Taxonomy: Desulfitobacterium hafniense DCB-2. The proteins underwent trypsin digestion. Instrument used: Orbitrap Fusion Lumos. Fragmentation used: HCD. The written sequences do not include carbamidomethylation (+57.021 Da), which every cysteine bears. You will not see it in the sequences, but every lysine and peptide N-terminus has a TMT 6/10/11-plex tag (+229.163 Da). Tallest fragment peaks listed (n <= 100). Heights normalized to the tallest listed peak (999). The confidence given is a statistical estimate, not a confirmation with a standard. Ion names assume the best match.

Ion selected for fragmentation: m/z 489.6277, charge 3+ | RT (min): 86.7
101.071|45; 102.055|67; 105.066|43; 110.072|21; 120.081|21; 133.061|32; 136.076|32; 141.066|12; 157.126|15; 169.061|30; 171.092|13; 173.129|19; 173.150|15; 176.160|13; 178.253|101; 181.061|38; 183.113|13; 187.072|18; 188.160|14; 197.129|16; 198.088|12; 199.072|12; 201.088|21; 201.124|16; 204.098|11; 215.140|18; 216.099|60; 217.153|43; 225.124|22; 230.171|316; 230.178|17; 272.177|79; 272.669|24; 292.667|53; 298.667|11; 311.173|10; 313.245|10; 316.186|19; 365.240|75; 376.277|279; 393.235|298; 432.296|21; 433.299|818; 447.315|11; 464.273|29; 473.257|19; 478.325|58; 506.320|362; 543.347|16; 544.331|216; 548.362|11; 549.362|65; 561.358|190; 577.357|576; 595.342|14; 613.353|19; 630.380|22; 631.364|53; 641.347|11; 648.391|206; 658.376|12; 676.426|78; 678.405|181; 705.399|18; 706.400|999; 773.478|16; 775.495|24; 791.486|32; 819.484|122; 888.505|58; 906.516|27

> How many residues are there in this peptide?
Its length is 9 residues.

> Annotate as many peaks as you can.
101.071: imm. Q, 102.055: imm. E, 136.076: imm. Y, 173.129: internal-LS-CO, 183.113: internal-LS-H2O, 198.088: internal-SQ-H2O, 201.088: internal-AE, 201.124: internal-LS, 216.099: internal-SQ, 217.153: y2 2+, 230.171: cleaved tag, 272.669: y3-NH3 2+, 316.186: y4-NH3 2+, 365.240: a1, 376.277: y1, 393.235: b1, 433.299: y2, 478.325: a2, 506.320: b2, 543.347: y3-H2O, 544.331: y3-NH3, 549.362: a3, 561.358: y3, 577.357: b3, 630.380: y4-H2O, 631.364: y4-NH3, 648.391: y4, 678.405: a4, 706.400: b4, 791.486: a5, 819.484: b5, 888.505: b6-H2O, 906.516: b6

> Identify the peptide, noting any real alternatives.
1) YLAELSQGK, probability 99%

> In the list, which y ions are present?
y1, y2, y3 and y4.